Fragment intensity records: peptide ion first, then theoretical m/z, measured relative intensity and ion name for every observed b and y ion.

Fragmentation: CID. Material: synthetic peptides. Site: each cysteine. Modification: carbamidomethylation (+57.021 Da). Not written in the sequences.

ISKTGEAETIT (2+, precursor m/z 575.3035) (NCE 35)
> 201.123 12 [b2]
> 233.150 10 [y2]
> 329.218 18 [b3]
> 334.197 10 [y3]
> 344.187 4 [b7++]
> 408.709 4 [b8++]
> 430.266 10 [b4]
> 459.232 44 [b9++]
> 463.240 12 [y4]
> 475.245 8 [y9++]
> 487.287 28 [b5]
> 515.774 100 [b10++]
> 518.761 24 [y10++]
> 534.277 18 [y5]
> 616.330 42 [b6]
> 663.320 6 [y6]
> 687.367 24 [b7]
> 720.341 4 [y7]
> 816.410 72 [b8]
> 821.389 32 [y8]
> 917.457 76 [b9]
> 949.484 32 [y9]
> 1030.542 30 [b10]
> 1036.516 18 [y10]

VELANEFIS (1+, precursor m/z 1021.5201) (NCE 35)
> 527.282 3 [b5]
> 609.288 2 [y5]
> 656.325 10 [b6]
> 793.409 5 [y7]
> 803.393 29 [b7]
> 916.477 100 [b8]

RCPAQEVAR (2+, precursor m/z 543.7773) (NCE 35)
> 175.119 44 [y1]
> 246.156 12 [y2]
> 307.147 4 [b5++]
> 317.139 19 [b2]
> 337.185 2 [y6++]
> 345.224 53 [y3]
> 371.669 14 [b6++]
> 385.711 9 [y7++]
> 414.192 86 [b3]
> 421.203 4 [b7++]
> 456.721 37 [b8++]
> 465.727 51 [y8++]
> 474.267 7 [y4]
> 485.229 26 [b4]
> 602.326 5 [y5]
> 613.287 25 [b5]
> 673.363 49 [y6]
> 742.330 86 [b6]
> 770.416 100 [y7]
> 841.398 37 [b7]
> 912.436 93 [b8]
> 930.446 49 [y8]

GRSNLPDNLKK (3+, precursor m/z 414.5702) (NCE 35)
> 147.113 4 [y1]
> 214.130 4 [b2]
> 251.671 11 [y4++]
> 264.648 10 [b5++]
> 275.208 2 [y2]
> 301.162 3 [b3]
> 313.174 4 [b6++]
> 357.711 100 [y6++]
> 370.688 2 [b7++]
> 388.292 4 [y3]
> 484.251 4 [b9++]
> 502.335 10 [y4]
> 514.790 1 [y9++]
> 528.289 65 [b5]
> 548.299 3 [b10++]
> 617.362 17 [y5]
> 714.414 63 [y6]
> 740.369 6 [b7]
> 854.411 1 [b8]
> 967.496 4 [b9]

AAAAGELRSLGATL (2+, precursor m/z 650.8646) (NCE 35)
> 214.119 2 [b3]
> 233.150 20 [y2]
> 285.156 5 [b4]
> 304.187 5 [y3]
> 342.177 3 [b5]
> 361.208 13 [y4]
> 471.220 10 [b6]
> 474.292 8 [y5]
> 499.275 10 [b11++]
> 508.790 2 [y10++]
> 534.793 19 [b12++]
> 544.309 10 [y11++]
> 561.324 13 [y6]
> 579.828 17 [y12++]
> 584.304 15 [b7]
> 585.317 67 [b13++]
> 615.346 6 [y13++]
> 717.425 22 [y7]
> 740.405 23 [b8]
> 827.437 12 [b9]
> 830.509 19 [y8]
> 940.521 100 [b10]
> 959.552 7 [y9]
> 997.543 25 [b11]
> 1016.573 19 [y10]
> 1068.580 71 [b12]
> 1087.611 4 [y11]
> 1158.648 1 [y12]
> 1169.627 1 [b13]

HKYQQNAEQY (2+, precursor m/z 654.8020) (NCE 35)
> 266.161 4 [b2]
> 310.140 9 [y2]
> 429.224 9 [b3]
> 435.714 5 [b7++]
> 500.236 14 [b8++]
> 510.219 4 [y4]
> 557.283 11 [b4]
> 564.265 100 [b9++]
> 624.262 17 [y5]
> 685.342 22 [b5]
> 752.321 12 [y6]
> 799.385 13 [b6]
> 870.422 24 [b7]
> 880.380 2 [y7]
> 999.464 60 [b8]
> 1043.443 10 [y8]
> 1127.523 2 [b9]
> 1171.538 3 [y9]

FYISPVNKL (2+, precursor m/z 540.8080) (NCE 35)
> 260.197 3 [y2]
> 285.684 2 [y5++]
> 311.139 81 [b2]
> 374.240 4 [y3]
> 385.742 25 [y7++]
> 424.223 36 [b3]
> 467.274 9 [y8++]
> 473.308 2 [y4]
> 475.261 12 [b8++]
> 511.255 12 [b4]
> 570.361 28 [y5]
> 657.393 100 [y6]
> 707.376 6 [b6]
> 770.477 95 [y7]
> 821.419 5 [b7]
> 933.540 3 [y8]
> 949.514 4 [b8]

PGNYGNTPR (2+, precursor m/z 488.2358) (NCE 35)
> 155.081 10 [b2]
> 175.119 4 [y1]
> 269.124 30 [b3]
> 272.172 27 [y2]
> 354.177 2 [y6++]
> 373.219 18 [y3]
> 411.199 3 [y7++]
> 432.188 21 [b4]
> 439.709 2 [y8++]
> 544.284 100 [y5]
> 603.252 4 [b6]
> 704.300 3 [b7]
> 707.347 41 [y6]
> 821.390 36 [y7]
> 878.411 34 [y8]

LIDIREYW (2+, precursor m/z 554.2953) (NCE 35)
> 205.097 12 [y1]
> 227.175 25 [b2]
> 342.202 8 [b3]
> 368.160 3 [y2]
> 441.211 4 [y6++]
> 452.250 3 [b7++]
> 455.286 4 [b4]
> 497.203 2 [y3]
> 497.753 3 [y7++]
> 611.388 3 [b5]
> 653.304 9 [y4]
> 740.430 4 [b6]
> 766.388 7 [y5]
> 881.415 100 [y6]
> 903.493 34 [b7]
> 994.499 3 [y7]

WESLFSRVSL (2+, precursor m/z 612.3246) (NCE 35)
> 219.134 25 [y2]
> 281.171 6 [y5++]
> 316.129 58 [b2]
> 318.202 5 [y3]
> 354.706 3 [y6++]
> 403.161 13 [b3]
> 411.248 3 [y7++]
> 454.764 12 [y8++]
> 474.303 16 [y4]
> 503.261 8 [b8++]
> 516.245 9 [b4]
> 546.777 77 [b9++]
> 561.336 35 [y5]
> 663.314 8 [b5]
> 708.404 45 [y6]
> 750.346 3 [b6]
> 821.488 16 [y7]
> 906.447 13 [b7]
> 908.520 100 [y8]
> 1005.515 55 [b8]
> 1037.563 8 [y9]
> 1092.547 5 [b9]

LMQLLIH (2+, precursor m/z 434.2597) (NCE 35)
> 156.077 5 [y1]
> 245.132 33 [b2]
> 269.161 9 [y2]
> 312.197 8 [y5++]
> 373.190 16 [b3]
> 377.718 13 [y6++]
> 382.245 18 [y3]
> 486.274 6 [b4]
> 495.329 25 [y4]
> 599.359 8 [b5]
> 623.388 100 [y5]
> 712.443 3 [b6]
> 754.428 7 [y6]